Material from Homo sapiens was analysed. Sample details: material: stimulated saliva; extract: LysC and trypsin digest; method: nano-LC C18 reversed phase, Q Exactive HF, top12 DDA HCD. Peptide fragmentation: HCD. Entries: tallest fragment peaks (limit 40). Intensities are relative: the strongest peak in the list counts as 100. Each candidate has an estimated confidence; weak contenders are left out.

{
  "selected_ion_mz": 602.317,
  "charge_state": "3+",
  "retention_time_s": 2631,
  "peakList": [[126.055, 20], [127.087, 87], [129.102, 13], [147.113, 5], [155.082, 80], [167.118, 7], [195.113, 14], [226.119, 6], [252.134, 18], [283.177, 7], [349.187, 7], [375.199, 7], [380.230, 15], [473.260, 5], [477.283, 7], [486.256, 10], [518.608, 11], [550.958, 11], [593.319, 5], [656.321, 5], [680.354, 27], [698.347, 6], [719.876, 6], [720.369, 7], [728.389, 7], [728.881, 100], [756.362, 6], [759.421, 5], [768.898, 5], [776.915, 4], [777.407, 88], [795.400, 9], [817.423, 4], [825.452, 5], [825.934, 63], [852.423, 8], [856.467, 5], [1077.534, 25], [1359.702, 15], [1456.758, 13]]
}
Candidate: GPPPPPGKPQGPPPQ[Deamidated]GGNK (very likely); alternatively GPPPPPGKPQGPPPQGGN[Deamidated]K (long shot)
The peaks do not settle the modification site.
Modifications: deamidation on Q15
Formula: C81H125N23O24
Theoretical neutral mass: 1803.9268 Da
Explained intensity: 89%
Peak annotations (best match):
127.087,a2
129.102,y1-H2O
147.113,y1
155.082,b2
167.118,internal-PP-CO
195.113,internal-PP
226.119,internal-PQ
252.134,b3
283.177,internal-PGK
349.187,b4
375.199,y4
380.230,internal-PPGK
477.283,internal-PPPGK
518.608,y16+++
550.958,y17+++
680.354,y14++
698.347,y7
720.369,y15-NH3++
728.881,y15++
768.898,y16-NH3++
777.407,y16++
795.400,y8
817.423,y17-NH3++
825.934,y17++
852.423,y9
1077.534,y11
1359.702,y14
1456.758,y15